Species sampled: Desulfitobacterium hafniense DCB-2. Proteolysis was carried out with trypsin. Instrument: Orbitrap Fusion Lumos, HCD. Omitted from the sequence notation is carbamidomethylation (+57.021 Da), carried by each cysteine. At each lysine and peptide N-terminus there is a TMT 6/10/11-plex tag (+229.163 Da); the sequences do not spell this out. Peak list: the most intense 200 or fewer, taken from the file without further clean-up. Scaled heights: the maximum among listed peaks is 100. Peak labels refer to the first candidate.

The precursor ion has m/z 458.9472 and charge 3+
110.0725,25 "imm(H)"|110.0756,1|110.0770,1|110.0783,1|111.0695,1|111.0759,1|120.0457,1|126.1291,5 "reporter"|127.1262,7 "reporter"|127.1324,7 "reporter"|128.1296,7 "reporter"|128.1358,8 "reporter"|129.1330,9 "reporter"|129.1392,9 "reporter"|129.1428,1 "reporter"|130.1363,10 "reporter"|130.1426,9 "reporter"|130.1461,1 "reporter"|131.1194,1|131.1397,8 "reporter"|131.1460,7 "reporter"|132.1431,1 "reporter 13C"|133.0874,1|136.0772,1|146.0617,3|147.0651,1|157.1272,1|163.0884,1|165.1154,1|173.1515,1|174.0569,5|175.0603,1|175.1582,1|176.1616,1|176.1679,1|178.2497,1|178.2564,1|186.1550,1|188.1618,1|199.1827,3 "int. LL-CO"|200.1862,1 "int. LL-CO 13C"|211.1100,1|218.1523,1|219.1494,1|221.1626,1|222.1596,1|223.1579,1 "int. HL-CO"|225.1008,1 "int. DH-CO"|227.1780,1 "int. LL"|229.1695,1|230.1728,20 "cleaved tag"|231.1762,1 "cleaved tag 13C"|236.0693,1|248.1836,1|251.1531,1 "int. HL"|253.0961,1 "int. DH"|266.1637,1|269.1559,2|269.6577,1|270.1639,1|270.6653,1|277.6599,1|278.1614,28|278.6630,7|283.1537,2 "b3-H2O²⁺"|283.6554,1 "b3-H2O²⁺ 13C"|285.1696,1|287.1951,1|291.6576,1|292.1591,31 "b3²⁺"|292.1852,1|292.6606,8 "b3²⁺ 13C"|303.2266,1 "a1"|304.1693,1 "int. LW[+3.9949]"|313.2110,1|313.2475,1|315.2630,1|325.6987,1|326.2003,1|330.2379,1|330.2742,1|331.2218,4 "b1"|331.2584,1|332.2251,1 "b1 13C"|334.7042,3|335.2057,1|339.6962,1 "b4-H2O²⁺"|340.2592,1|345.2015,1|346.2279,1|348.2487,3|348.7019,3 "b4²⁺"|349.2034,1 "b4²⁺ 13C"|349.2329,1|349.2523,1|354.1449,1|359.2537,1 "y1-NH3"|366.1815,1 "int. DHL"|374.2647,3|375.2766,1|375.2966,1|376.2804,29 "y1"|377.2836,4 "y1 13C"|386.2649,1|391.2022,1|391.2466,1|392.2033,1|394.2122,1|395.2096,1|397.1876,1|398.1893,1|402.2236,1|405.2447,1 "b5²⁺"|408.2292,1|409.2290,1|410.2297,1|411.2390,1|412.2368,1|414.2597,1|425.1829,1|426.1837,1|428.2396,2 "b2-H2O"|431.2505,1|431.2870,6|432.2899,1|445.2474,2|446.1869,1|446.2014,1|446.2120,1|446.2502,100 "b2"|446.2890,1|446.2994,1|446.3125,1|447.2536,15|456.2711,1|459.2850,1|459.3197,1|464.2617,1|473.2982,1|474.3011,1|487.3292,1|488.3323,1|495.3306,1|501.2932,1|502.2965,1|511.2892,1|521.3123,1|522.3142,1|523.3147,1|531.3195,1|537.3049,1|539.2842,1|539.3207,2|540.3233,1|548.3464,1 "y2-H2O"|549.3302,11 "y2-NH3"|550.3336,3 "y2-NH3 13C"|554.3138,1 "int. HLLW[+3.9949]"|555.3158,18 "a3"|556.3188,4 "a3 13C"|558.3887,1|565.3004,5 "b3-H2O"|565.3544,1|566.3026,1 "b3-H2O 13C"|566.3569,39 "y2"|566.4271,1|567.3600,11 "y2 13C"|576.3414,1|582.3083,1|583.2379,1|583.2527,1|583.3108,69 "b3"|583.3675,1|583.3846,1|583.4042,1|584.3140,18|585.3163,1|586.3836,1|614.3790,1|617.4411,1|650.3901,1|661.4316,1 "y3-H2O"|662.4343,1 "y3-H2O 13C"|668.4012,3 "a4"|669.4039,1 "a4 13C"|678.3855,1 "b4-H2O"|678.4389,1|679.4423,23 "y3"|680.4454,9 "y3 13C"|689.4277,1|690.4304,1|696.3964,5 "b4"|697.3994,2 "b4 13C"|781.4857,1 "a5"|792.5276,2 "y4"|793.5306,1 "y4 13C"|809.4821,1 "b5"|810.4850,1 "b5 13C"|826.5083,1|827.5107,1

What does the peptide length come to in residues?
7 amino acid residues.

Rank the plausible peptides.
TDHLLW[+3.9949]K
Confidence: probable, 90%

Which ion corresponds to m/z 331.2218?
m/z 331.2218 is due to b1, that is, the first residue (T), charge 1+.

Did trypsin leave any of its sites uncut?
There are none.